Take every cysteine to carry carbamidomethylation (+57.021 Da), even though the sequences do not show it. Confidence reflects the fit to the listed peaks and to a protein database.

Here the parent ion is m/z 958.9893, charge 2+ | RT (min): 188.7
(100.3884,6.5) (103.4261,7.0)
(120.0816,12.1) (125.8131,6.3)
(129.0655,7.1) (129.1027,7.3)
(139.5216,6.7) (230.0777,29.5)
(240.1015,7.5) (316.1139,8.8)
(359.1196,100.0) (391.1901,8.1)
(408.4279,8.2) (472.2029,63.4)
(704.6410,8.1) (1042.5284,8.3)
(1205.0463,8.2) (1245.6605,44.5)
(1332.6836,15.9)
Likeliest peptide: [Carbamyl]-GEELLSPLNLEQAAYAR, probability 40%
Neutral mass: 1915.964 Da
Ion assignments:
y11 1245.6605
y12 1332.6836
b2 230.0777
b3 359.1196
b4 472.2029

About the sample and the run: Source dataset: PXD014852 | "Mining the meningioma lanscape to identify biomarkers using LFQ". Sample from Homo sapiens. Peptides were generated by digestion with trypsin. Instrument used: Q Exactive. Fragmentation used: HCD.